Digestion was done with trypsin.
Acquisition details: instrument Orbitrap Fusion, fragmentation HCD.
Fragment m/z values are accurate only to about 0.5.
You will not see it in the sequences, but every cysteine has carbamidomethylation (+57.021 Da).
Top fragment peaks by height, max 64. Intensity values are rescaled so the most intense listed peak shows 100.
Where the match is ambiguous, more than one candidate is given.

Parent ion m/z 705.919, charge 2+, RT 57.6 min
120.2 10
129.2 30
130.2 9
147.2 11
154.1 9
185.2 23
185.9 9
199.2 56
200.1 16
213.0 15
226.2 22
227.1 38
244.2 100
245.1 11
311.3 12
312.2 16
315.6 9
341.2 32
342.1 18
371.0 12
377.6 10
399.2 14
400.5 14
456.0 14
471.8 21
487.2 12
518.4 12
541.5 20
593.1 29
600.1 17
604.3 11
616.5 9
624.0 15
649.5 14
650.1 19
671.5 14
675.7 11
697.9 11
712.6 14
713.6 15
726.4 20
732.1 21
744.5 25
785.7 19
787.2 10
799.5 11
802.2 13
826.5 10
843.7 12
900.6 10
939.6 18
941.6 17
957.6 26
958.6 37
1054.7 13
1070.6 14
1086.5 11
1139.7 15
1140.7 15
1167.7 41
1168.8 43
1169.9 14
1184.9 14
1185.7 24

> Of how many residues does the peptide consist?
Length: 12 residues.

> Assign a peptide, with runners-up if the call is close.
1) IINIDTDRIIPK (99%)

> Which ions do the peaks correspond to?
y(1)-H2O = 129.2, y(1) = 147.2, a(2) = 199.2, y(2)-H2O = 226.2, b(2) = 227.1, y(2) = 244.2, b(3) = 341.2, a(5) = 541.5, y(10) 2+ = 593.1, y(11) 2+ = 649.5, y(8)-H2O = 939.6, b(8) = 941.6, y(8) = 957.6, b(9) = 1054.7, y(9) = 1070.6, b(10) = 1167.7, y(10) = 1184.9